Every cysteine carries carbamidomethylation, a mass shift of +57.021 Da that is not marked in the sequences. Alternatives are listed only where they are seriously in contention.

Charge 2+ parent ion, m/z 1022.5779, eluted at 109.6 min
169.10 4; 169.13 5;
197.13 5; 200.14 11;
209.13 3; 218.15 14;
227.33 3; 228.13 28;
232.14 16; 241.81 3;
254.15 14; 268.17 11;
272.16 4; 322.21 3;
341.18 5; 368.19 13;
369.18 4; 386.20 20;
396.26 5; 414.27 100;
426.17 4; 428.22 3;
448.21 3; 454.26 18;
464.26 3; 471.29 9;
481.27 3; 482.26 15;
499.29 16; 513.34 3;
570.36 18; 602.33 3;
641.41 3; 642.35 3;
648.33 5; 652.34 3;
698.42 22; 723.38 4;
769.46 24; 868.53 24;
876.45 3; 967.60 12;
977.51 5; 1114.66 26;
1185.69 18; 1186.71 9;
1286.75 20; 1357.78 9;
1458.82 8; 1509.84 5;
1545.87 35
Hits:
* GTLNISTATAFVVAGAGVPVAK [99%]
Mods: none | Calculated monoisotopic mass: 2043.1364 Da | Precursor error: +2.4 ppm | Share of listed intensity explained: 82% | Source protein: Anthranilate phosphoribosyltransferase (trpD, A1B3Y5) | Precursor neutral mass: 2043.141 Da | Order not fixed by the main ion series: G1-L3, P19-V20, A21-K22
Peaks accounted for: 169.13 is internal-VP-CO; 197.13 is internal-VP; 200.14 is y2-H2O; 218.15 is y2; 228.13 is internal-LN; 254.15 is b3-H2O; 268.17 is internal-PVA; 272.16 is b3; 368.19 is b4-H2O; 369.18 is b4-NH3; 386.20 is b4; 396.26 is y4-H2O; 414.27 is y4; 471.29 is a5; 481.27 is b5-H2O; 482.26 is b5-NH3; 499.29 is b5; 513.34 is y5; 570.36 is y6; 641.41 is y7; 698.42 is y8; 769.46 is y9; 868.53 is y10; 967.60 is y11; 1114.66 is y12; 1185.69 is y13; 1286.75 is y14; 1357.78 is y15; 1458.82 is y16; 1545.87 is y17

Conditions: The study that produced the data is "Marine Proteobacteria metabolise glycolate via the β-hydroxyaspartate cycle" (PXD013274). Species of origin: Paracoccus denitrificans PD1222. The proteins were cleaved with trypsin. Analysis was carried out on Q Exactive.